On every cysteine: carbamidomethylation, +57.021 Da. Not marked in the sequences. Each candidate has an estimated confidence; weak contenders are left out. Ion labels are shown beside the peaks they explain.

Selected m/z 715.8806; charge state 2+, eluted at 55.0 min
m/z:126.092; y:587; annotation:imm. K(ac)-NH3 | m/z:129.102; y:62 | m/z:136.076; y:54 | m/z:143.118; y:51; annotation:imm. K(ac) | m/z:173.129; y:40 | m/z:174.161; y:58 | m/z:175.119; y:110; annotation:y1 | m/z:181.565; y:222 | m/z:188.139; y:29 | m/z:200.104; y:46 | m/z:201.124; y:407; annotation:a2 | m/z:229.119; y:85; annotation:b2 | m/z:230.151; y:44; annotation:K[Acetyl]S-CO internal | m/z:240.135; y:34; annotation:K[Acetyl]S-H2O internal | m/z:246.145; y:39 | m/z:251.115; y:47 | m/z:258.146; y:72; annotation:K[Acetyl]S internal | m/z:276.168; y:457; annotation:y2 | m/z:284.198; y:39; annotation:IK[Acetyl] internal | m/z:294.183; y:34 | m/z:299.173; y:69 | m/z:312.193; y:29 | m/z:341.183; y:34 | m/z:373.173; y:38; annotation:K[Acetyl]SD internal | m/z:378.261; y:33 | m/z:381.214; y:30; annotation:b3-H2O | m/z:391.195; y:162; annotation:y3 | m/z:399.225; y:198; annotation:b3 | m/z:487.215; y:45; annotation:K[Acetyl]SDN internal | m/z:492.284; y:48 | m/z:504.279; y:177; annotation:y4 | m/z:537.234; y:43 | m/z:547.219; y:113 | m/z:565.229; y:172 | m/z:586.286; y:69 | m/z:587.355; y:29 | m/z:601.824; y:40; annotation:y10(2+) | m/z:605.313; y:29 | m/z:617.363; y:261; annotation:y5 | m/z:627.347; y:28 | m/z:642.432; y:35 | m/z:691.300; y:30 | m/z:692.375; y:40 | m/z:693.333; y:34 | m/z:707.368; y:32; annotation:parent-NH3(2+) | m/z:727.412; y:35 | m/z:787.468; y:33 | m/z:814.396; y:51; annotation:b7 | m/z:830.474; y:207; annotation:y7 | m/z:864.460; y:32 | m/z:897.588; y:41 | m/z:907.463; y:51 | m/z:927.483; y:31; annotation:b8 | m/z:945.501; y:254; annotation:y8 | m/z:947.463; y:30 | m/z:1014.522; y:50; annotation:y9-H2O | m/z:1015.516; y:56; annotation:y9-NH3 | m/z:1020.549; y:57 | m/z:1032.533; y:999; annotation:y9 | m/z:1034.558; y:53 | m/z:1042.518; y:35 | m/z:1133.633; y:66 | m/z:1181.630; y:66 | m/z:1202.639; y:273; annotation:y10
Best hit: DIK[Acetyl]SDNVLLDTR (very strong, 99%)
Modified residues: acetylation on K3
Chemical formula: C60H103N17O23
Monoisotopic mass: 1429.7413 Da
From protein: Serine/threonine-protein kinase CLA4 (CLA4, P48562)
Precursor neutral mass: 1429.747 Da

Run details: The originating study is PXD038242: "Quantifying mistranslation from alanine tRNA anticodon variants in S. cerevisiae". This one is from Saccharomyces cerevisiae. Conditions of this sample: material: cells; medium: medium lacking leucine and uracil. Protease used: trypsin. Instrument: Orbitrap Eclipse; fragmentation: HCD.